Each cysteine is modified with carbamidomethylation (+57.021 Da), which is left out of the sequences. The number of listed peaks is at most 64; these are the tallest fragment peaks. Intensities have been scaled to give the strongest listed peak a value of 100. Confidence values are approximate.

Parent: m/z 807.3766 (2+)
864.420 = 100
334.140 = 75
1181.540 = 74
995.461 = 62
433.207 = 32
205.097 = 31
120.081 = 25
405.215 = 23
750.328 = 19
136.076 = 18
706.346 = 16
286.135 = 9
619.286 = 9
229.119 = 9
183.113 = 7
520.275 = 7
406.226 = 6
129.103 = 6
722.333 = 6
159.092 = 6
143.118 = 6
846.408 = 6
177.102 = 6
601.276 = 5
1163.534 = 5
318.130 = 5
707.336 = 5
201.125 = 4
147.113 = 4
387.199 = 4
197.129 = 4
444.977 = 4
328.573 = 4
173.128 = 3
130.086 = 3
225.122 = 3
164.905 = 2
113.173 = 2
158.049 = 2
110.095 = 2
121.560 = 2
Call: FGEVWMGTWNGTTK (prob. 99%)
Elemental formula: C74H104N18O21S | Mass error: +2.6 ppm | Protein: Tyrosine-protein kinase Yes (YES1, P07947) | Organism: Homo sapiens | Neutral mass: 1612.739 Da | Residues the ladder does not order: F1-G2, G7-T8, G11-T13
Identified fragments: y8 at 864.420, b3 at 334.140, y10 at 1181.540, y9 at 995.461, b4 at 433.207, b2 at 205.097, imm(F) at 120.081, a4 at 405.215, b6 at 750.328, y6 at 706.346, b5 at 619.286, internal-EV at 229.119, y5 at 520.275, y4 at 406.226, y1-H2O at 129.103, a6 at 722.333, imm(W) at 159.092, y8-H2O at 846.408, a2 at 177.102, b5-H2O at 601.276, y10-H2O at 1163.534, internal-EV-CO at 201.125, y1 at 147.113, y1-NH3 at 130.086

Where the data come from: Sampled organism(s): Homo sapiens. The fragmentation method was HCD.